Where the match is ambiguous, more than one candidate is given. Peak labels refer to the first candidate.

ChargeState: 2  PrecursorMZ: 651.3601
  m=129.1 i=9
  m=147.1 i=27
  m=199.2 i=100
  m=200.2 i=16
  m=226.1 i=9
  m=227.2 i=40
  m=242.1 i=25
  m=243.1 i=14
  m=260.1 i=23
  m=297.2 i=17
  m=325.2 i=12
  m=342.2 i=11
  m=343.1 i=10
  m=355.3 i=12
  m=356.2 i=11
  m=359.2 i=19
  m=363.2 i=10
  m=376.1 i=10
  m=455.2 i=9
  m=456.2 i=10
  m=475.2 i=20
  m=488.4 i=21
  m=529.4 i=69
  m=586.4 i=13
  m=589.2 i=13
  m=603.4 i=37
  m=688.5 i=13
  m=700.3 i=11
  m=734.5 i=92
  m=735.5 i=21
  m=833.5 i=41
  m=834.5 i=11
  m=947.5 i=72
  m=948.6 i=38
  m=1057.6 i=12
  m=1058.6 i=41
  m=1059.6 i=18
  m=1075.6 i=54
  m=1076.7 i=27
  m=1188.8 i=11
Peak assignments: y1-H2O (129.1); y1 (147.1); a2 (199.2); b2 (227.2); y2 (260.1); y3-NH3 (342.2); b3 (355.3); y3 (359.2); y4 (488.4); y9-H2O++ (529.4); y5 (603.4); y6 (734.5); y6 isotope (735.5); y7 (833.5); y7 isotope (834.5); y8 (947.5); y8 isotope (948.6); y9-H2O (1057.6); y9-NH3 (1058.6); y9-NH3 isotope (1059.6); y9 (1075.6); y9 isotope (1076.7); y10 (1188.8)
Top hit: ILQNVMDEVIK
Certainty: 99%
Calculated monoisotopic mass: 1300.7061 Da | Matched intensity: 78% | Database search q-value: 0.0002 | Protein: Glutamate dehydrogenase (Ccel_2430, B8I5M4) | Position in protein: 3-13 | Neutral mass: 1300.706 Da

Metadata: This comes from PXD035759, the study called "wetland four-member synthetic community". Sample conditions: organism: Ruminiclostridium cellulolyticum + Desulfovibrio vulgaris + Methanospirillum hungatei + Methanosaeta concilii; strain: H10 + Hildenborough + JF-1 + GP6; material: cells (quad-culture cell pellet); medium: modified VM medium with 10 g/L cellulose. Cleaved with trypsin. Fragmentation by HCD; spectra measured on LTQ Orbitrap Elite. Fragment masses are of low resolution, good to about 0.5 m/z.